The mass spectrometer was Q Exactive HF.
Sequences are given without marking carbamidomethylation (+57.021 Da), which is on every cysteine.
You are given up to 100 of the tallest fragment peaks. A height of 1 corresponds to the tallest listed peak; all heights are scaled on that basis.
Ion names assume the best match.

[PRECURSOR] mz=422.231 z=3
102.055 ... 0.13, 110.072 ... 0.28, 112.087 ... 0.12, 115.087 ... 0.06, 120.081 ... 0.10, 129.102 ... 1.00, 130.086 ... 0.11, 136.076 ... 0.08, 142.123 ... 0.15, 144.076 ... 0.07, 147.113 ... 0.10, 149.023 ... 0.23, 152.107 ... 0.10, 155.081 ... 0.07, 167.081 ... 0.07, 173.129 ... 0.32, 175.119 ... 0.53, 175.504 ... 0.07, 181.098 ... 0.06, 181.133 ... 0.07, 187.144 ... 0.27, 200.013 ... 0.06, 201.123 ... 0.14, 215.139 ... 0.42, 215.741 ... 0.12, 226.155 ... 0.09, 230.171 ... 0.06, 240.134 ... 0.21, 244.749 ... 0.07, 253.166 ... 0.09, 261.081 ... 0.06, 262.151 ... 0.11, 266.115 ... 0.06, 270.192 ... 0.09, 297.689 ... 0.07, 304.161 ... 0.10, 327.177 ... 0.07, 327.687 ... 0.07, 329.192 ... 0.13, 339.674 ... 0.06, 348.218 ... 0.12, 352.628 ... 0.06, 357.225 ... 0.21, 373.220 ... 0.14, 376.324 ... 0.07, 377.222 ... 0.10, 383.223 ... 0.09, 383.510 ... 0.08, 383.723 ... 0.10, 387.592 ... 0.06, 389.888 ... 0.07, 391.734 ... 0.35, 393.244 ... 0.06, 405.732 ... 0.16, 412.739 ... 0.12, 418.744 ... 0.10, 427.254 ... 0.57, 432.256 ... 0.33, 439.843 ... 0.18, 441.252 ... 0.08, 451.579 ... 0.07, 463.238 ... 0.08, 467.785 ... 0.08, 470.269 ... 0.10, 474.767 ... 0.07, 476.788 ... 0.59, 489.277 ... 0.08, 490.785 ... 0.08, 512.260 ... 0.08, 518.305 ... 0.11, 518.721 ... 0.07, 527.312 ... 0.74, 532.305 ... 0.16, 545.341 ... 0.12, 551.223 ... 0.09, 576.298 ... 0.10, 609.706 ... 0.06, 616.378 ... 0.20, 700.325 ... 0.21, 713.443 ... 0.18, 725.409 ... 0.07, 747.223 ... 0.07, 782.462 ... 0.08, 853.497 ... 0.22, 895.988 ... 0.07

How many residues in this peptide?
11 amino acid residues.

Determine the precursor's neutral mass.
It is 1263.671 Da, since (m/z − 1.00728) × 3 gives that value.

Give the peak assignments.
y1	147.113
y6	713.443
y6^2	357.225
y10^2	576.298
b2	215.139
y1-H2O	129.102
y1-NH3	130.086
y7-H3PO4	782.462
y7-H3PO4^2	391.734
y8-H3PO4	853.497
y8-H3PO4^2	427.254
y9-H3PO4^2	476.788
y10-H3PO4^2	527.312
a2	187.144
immonium R-NH3	112.087

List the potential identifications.
LTVAS[Phospho]PKRGQK
Estimated probability: 99%
Also possible: none

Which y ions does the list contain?
y1, y6 and y10.

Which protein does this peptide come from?
Ankyrin repeat domain-containing protein 17 (ANKRD17, O75179), residues 1705 to 1715.

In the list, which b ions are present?
b2.